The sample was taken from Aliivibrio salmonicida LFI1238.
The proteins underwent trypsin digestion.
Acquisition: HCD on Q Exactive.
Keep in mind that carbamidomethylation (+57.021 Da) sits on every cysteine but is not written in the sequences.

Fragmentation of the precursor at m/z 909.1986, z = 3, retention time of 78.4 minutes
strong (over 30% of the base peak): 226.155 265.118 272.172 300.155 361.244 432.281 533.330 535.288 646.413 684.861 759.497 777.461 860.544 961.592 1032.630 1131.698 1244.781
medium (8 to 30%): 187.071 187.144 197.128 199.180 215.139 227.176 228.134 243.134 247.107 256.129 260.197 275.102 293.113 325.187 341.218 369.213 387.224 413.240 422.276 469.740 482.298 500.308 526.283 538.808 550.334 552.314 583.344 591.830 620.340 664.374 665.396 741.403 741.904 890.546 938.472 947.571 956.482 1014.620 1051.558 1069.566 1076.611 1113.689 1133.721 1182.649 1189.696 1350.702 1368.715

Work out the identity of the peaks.
y2 +LK (260.197); y3 +T (361.244); y4 +A (432.281); y5 +T (533.330); y6 +L (646.413); y7 +L (759.497); y8 +T (860.544); y9 +T (961.592); y10 +A (1032.630); y11 +V (1131.698); y12 +L (1244.781); b2 +EY (293.113); b8 (956.482); b9 +L (1069.566); b9^2+ (535.288); b10 +L (1182.649); b10^2+ (591.830); b11^2+ +G (620.340); b12 +E (1368.715); b12^2+ (684.861); b13^2+ +L (741.403); y10-H2O (1014.620); y11-H2O (1113.689); b2-H2O (275.102); b8-H2O (938.472); b8-H2O^2+ (469.740); b9-H2O (1051.558); b9-H2O^2+ (526.283); b12-H2O (1350.702); a2 (265.118); int(GE) (187.071); int(TL-CO) (187.144); int(PV) (197.128); int(LL-CO) (199.180); int(TL) (215.139); int(PK) (226.155); int(LL) (227.176); int(VQ) (228.134); int(EL) (243.134); int(LGE) (300.155); int(PVQ) (325.187); int(NLL) (341.218); int(ATTL) (387.224); int(LLGE) (413.240); int(PKPV) (422.276); int(PKPVQ) (550.334); int(PVQNL) (552.314); int(PKPVQN) (664.374); int(PVQNLL) (665.396); b13^2+ isotope (741.904)

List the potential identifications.
EYPKPVQNLLGELLVATTLLTATLK
How sure: firm, 99%

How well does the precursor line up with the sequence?
m/z calculated: 909.1965. Resulting error: +2.3 ppm.

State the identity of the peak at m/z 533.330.
The m/z 533.330 peak is y5, meaning the last 5 residues (TATLK), charge 1+.

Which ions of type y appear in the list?
y2, y3, y4, y5, y6, y7, y8, y9, y10, y11 and y12.